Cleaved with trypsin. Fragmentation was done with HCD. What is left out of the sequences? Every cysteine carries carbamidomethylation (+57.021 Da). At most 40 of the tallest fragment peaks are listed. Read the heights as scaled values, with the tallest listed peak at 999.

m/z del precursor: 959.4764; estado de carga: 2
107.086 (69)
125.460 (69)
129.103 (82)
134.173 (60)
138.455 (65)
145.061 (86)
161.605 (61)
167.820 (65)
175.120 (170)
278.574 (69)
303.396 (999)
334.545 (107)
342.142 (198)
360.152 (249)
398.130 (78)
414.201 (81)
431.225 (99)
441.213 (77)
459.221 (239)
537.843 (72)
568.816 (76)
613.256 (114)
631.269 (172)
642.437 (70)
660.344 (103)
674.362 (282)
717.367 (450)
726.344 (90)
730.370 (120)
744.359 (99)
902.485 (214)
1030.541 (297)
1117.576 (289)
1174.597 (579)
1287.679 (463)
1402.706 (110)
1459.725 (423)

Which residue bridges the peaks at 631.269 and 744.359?
The interval measures 113.090 and matches leucine or isoleucine (L/I), residue mass 113.084.

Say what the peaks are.
y1 (175.12), y8 (660.34), y9 (717.37), y11 (902.49), y13 (1030.54), y14 (1117.58), y15 (1174.60), y16 (1287.68), y17 (1402.71), y18 (1459.73), y18²⁺ (730.37), b2 (145.06), b4 (360.15), b5 (459.22), b7 (631.27), b8 (744.36), b4-H2O (342.14), b5-H2O (441.21), b7-H2O (613.26), b8-H2O (726.34), a5 (431.23)

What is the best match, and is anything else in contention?
SGSQVGDLGSGAGKGGGGGGSIR
Probability correct: 99%
Lower-ranked matches: none found